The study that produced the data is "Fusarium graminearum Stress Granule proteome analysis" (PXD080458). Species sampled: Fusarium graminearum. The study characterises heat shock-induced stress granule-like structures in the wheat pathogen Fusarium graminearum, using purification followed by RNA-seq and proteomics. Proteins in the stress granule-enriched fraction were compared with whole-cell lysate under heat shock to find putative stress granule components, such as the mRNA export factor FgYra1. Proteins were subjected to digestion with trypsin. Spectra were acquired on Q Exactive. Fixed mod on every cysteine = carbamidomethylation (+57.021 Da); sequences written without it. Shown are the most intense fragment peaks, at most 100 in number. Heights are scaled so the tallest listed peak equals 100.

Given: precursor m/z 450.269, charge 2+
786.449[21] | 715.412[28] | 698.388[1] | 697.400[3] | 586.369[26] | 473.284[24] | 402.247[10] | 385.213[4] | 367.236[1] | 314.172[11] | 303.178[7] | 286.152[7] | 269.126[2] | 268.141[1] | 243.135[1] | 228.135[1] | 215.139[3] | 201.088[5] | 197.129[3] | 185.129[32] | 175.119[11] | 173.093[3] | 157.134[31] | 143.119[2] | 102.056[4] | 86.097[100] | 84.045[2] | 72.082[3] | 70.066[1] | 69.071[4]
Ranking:
1) IAELAVQR 99%
Chemical formula: C39H70N12O12
Calculated monoisotopic mass: 898.5236 Da
Matched intensity: 95%
Bond coverage: 7 of 7
Species: Gibberella zeae
Measured neutral mass: 898.523 Da
Fragment annotation: 175.12 = y1, 303.18 = y2, 402.25 = y3, 473.28 = y4, 586.37 = y5, 715.41 = y6, 786.45 = y7, 185.13 = b2, 314.17 = b3, 286.15 = y2-NH3, 697.40 = y6-H2O, 698.39 = y6-NH3, 157.13 = a2, 173.09 = AE-CO internal, 201.09 = AE internal, 215.14 = EL-CO internal, 228.14 = VQ internal, 243.14 = EL internal, 72.08 = imm(V), 84.05 = imm(E-H2O), 86.10 = imm(L/I), 102.06 = imm(E)